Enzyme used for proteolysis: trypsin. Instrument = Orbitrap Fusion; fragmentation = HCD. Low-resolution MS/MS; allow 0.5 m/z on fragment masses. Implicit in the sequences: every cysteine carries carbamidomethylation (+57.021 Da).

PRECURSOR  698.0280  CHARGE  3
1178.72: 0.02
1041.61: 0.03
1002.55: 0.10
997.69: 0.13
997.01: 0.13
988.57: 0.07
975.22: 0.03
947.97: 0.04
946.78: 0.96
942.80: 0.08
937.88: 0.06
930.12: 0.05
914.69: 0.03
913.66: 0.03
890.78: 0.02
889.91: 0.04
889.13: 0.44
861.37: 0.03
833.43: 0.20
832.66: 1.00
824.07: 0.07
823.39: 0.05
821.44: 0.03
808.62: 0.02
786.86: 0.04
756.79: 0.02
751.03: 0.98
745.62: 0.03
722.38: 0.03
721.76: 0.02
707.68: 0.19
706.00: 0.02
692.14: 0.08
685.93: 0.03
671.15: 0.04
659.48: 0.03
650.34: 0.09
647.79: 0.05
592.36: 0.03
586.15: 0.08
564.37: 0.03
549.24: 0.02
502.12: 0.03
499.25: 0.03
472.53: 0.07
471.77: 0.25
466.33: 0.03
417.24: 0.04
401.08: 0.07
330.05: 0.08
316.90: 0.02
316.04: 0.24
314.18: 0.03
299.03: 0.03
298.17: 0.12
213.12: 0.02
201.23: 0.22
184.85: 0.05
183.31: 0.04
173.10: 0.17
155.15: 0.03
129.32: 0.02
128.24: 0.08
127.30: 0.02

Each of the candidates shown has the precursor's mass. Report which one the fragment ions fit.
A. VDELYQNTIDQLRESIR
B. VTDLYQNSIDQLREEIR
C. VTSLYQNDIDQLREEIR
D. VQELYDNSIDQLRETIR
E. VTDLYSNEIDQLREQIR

E, namely VTDLYSNEIDQLREQIR. Count the b and y ions that match: 1 for A, 11 for B, 9 for C, 1 for D and 13 for E.

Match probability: 99%
Explained peaks: 173.10: a2, 201.23: b2, 298.17: b3-H2O, 316.04: b3, 471.77: y7^2+, 586.15: y9^2+, 592.36: b5, 650.34: y10^2+, 707.68: y11^2+, 751.03: y12^2+, 832.66: y13^2+, 889.13: y14^2+, 942.80: y7, 946.78: y15^2+, 997.01: y16^2+